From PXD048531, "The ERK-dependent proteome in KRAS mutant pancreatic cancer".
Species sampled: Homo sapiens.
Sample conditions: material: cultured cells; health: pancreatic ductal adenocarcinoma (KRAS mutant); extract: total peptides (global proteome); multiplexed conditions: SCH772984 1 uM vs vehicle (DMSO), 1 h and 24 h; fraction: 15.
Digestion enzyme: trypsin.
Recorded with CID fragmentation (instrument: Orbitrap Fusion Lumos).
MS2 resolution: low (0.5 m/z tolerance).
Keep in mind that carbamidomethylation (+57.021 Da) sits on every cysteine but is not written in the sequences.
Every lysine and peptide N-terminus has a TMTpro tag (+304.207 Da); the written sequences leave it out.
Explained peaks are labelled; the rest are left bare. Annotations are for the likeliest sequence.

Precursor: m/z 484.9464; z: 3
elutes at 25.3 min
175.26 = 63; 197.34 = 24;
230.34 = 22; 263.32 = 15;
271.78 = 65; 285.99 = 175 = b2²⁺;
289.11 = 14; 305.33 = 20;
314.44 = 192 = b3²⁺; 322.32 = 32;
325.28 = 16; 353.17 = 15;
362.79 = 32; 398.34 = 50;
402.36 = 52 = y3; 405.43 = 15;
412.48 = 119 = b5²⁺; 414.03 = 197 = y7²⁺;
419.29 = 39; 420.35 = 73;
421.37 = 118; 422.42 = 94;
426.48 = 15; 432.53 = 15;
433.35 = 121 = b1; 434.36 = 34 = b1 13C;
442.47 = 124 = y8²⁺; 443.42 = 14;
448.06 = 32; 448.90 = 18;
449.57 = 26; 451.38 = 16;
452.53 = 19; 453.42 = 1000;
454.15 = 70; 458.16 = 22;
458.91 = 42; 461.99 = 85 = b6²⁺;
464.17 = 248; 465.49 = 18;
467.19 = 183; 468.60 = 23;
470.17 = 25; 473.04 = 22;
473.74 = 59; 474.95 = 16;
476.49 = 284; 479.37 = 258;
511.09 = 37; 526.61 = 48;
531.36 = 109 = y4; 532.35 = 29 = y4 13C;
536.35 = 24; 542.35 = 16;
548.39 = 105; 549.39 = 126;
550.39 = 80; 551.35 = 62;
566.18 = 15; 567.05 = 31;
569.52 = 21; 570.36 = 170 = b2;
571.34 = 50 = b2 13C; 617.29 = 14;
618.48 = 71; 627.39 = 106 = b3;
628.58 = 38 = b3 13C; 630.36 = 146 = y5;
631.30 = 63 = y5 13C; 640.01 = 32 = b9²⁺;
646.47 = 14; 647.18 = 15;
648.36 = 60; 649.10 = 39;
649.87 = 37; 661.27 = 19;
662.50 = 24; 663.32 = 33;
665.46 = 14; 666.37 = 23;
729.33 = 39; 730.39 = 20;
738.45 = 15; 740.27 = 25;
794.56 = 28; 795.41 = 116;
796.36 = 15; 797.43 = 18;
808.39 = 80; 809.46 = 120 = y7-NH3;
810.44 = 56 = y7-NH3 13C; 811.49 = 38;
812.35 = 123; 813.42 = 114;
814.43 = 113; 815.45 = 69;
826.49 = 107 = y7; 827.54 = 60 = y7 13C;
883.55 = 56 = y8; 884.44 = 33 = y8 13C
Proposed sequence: QHGPVVELNR, probability 0.99
Mods: only the fixed ones; Molecular formula: C57[13C]7H106N18[15N]2O18; Calculated mass: 1451.8170 Da; Intensity explained: 32%; From protein: E3 ubiquitin-protein ligase HERC2 (HERC2, O95714); Taxon: Homo sapiens